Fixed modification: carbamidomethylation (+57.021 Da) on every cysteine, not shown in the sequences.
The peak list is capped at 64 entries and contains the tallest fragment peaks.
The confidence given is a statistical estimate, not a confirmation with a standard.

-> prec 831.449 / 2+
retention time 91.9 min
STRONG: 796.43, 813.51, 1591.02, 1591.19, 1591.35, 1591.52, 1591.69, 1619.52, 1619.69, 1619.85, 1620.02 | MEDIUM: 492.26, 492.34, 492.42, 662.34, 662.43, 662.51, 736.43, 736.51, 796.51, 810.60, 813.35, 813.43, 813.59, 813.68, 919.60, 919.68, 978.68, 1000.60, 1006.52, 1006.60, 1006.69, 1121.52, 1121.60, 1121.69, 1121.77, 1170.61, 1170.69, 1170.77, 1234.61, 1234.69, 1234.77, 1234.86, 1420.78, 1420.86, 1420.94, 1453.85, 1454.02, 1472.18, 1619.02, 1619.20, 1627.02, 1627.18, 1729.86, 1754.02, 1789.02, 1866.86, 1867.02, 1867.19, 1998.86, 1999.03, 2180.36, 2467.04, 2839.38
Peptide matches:
#1 IQSVLDSGAEGIGLFR (prob. 80%)
Precursor neutral mass: 1660.883 Da
Peaks accounted for: 1121.69: y11 | 492.34: y4 | 1006.60: y10 | 1234.77: y12 | 1420.86: y14 | 1170.69: b12 | 662.43: y6 | 919.68: y9 | 1000.60: b10

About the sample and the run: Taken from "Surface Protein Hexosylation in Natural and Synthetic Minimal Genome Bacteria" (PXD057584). The study's record names Mycoplasmoides genitalium G37 and Mycoplasma mycoides subsp. capri str. GM12. Sample conditions: strain: JCVI-Syn3A; material: membrane-enriched cell fraction; genotype: synthetic minimal genome; medium: SP4 medium with 3 mg/mL maltose; time: stationary phase; extract: trypsin/Lys-C digest, C18 cleanup. Enzymatic digestion was performed using trypsin. The experiment used LTQ Orbitrap Velos Pro as its mass spectrometer. Fragment m/z values are accurate only to about 0.5.